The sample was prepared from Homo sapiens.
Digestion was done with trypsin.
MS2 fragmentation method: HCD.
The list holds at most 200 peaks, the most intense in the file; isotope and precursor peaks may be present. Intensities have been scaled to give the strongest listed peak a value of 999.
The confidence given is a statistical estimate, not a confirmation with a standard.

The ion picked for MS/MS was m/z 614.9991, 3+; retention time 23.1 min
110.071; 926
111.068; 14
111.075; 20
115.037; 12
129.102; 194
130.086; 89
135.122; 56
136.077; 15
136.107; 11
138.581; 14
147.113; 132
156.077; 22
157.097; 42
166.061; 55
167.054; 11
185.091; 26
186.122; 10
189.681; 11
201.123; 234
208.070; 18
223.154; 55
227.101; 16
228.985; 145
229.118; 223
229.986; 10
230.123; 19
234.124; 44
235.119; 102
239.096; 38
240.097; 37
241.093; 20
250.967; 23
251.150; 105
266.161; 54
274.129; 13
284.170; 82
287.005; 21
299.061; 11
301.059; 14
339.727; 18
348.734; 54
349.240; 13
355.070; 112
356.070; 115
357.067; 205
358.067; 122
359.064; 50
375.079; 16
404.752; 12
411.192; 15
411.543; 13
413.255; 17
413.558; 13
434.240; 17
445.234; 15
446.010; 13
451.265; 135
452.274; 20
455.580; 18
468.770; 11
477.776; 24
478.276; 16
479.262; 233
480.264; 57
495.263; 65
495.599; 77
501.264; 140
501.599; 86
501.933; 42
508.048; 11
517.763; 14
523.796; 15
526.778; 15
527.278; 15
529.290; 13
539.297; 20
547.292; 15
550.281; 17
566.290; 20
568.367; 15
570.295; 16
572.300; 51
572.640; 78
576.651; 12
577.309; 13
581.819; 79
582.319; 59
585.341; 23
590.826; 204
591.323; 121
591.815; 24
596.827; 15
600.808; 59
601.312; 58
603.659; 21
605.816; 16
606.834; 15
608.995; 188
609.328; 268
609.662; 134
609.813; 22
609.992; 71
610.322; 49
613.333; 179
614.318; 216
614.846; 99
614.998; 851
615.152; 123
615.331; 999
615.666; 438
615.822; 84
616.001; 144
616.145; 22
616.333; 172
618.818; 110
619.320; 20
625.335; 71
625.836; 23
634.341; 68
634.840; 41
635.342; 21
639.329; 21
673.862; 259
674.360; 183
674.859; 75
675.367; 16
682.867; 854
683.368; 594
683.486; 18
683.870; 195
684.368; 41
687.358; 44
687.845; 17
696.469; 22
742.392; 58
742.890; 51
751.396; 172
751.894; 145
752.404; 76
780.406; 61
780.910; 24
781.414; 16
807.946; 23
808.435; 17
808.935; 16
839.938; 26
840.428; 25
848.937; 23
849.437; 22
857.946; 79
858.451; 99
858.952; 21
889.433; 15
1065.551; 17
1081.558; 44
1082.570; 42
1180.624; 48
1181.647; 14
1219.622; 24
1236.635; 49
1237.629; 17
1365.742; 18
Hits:
- DLLHPSPEEEKRKHK (confidence 99%)
Chemical formula: C80H131N25O25
Theoretical neutral mass: 1841.9748 Da
Explained intensity: 72%
Protein: Small ribosomal subunit protein eS27 (RPS27, P42677)
Organism: Homo sapiens
Precursor neutral mass: 1841.975 Da
Marked peaks:
mz,ion
110.071,imm. H
111.075,imm. H 13C
129.102,y1-H2O
130.086,y1-NH3
147.113,y1
157.097,PS-CO internal
185.091,PS internal
201.123,a2
223.154,LH-CO internal
227.101,PE internal
229.118,b2
230.123,b2 13C
235.119,HP internal
251.150,LH internal
266.161,y2-H2O
284.170,y2
348.734,y5 2+
413.255,y6 2+
451.265,a4
468.770,y7-H2O 2+
477.776,y7 2+
478.276,y7 2+ 13C
479.262,b4
480.264,b4 13C
501.264,y12 3+
501.599,y12 3+ 13C
501.933,y12 3+ 13C2
568.367,y4
581.819,y9-H2O 2+
582.319,y9-H2O 2+ 13C
590.826,y9 2+
591.323,y9 2+ 13C
608.995,prec-H2O 3+
609.328,prec-NH3 3+
609.662,prec-NH3 3+ 13C
609.992,prec-NH3 3+ 13C2
610.322,prec-NH3 3+ 13C3
614.998,prec 3+
615.331,prec 3+ 13C
615.666,prec 3+ 13C2
616.001,prec 3+ 13C3
625.335,y10-H2O 2+
625.836,y10-H2O 2+ 13C
634.341,y10 2+
634.840,y10 2+ 13C
635.342,y10 2+ 13C2
673.862,y11-H2O 2+
674.360,y11-H2O 2+ 13C
674.859,y11-H2O 2+ 13C2
682.867,y11 2+
683.368,y11 2+ 13C
683.870,y11 2+ 13C2
684.368,y11 2+ 13C3
696.469,y5
742.392,b7-H2O
751.396,y12 2+
751.894,y12 2+ 13C
780.406,b13 2+
780.910,b13 2+ 13C
781.414,b13 2+ 13C2
807.946,y13 2+
839.938,b14-H2O 2+
840.428,b14-NH3 2+
848.937,b14 2+
849.437,b14 2+ 13C
889.433,b8